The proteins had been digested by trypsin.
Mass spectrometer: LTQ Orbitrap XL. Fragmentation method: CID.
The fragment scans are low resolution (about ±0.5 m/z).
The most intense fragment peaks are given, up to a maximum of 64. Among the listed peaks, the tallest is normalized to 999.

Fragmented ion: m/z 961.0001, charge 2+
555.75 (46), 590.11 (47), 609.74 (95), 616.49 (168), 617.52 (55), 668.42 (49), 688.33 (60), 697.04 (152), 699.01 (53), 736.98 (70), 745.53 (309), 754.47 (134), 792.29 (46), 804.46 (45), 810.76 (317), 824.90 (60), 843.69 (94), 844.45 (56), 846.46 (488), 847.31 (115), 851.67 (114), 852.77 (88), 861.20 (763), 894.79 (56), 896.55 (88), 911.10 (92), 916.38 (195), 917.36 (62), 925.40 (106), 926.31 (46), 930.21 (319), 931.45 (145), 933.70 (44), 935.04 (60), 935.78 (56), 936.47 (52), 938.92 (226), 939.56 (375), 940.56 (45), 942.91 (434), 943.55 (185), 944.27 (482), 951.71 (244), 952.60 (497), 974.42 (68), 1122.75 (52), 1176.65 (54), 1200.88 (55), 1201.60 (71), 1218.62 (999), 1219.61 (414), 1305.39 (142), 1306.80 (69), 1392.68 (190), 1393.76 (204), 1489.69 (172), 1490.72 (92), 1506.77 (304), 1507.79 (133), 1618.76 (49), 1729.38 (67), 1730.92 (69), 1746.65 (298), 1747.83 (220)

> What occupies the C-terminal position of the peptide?
Arginine [R].

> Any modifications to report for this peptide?
Yes. What should be reported: propionamide on C6.

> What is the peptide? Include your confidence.
TVTINC(+71.04)PFKTENAQKR [probable, 90%]

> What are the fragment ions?
y10²⁺ 609.74
y5 616.49
y5 M+1 617.52
y11²⁺ 697.04
y6 745.53
y13²⁺ 810.76
y7 846.46
y7 M+1 847.31
y14²⁺ 861.20
y8 974.42
b10 1176.65
y10-NH3 1201.60
y10 1218.62
y10 M+1 1219.61
y11 1392.68
y11 M+1 1393.76
y12-NH3 1489.69
y12 1506.77
y12 M+1 1507.79
b14 1618.76
b15 1746.65
b15 M+1 1747.83

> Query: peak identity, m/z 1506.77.
The signal at m/z 1506.77 corresponds to y12, namely the last 12 residues (NCPFKTENAQKR), charge 1+.

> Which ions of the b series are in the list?
b10, b14 and b15.